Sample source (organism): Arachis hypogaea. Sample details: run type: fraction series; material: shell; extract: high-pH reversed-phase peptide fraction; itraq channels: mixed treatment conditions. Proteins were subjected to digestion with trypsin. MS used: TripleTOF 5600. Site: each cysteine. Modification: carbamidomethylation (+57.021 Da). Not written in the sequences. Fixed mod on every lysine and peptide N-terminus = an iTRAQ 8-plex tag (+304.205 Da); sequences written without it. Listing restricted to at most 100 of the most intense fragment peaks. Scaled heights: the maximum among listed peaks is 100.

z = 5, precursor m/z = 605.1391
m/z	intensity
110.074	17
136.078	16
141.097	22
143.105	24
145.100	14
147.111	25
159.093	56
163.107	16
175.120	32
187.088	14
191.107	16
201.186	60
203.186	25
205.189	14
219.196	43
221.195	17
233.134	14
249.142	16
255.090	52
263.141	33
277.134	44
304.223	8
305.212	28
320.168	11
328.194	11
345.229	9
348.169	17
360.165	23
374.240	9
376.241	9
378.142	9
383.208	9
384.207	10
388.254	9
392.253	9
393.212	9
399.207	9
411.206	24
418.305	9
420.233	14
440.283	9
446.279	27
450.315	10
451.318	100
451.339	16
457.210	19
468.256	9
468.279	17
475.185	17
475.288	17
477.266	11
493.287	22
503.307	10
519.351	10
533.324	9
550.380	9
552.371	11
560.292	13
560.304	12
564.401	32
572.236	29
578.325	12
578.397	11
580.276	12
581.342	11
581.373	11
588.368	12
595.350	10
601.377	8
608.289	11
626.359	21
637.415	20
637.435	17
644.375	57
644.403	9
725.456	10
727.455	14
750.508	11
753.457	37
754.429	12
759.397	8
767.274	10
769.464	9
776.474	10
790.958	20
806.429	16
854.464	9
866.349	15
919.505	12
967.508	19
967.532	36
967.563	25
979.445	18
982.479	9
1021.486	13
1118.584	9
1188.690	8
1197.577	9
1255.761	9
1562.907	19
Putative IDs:
* DGTVELLRPPPTIIPPFDDPTTGLR (confidence 0.99)
Modified residues: only the fixed ones
Elemental formula: C130[13C]7H221N34[15N]O41
Intensity explained: 17%
Cleavages seen: 12 of 24
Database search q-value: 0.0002
Protein match: Alpha/beta hydrolase fold-3 domain-containing protein (Ahy_B04g072611, A0A444ZNF3)
Protein's organism: Arachis hypogaea
Residues whose order the peaks leave open: T3-E5, L7-R8, P9-T12, I13-P16, F17-D18, P20-T21, G23-L24
Assignments:
y1 175.120
y3 345.229
y4 446.279
y6 644.375
y7 759.397
y9 1021.486
b1 420.233
b2 477.266
b5 806.429
b6 919.505
b8 1188.690
b12^2+ 790.958
y3-NH3 328.194
y6-H2O 626.359
y11-H2O 1197.577
b3-H2O 560.304
b12-H2O 1562.907
a1 392.253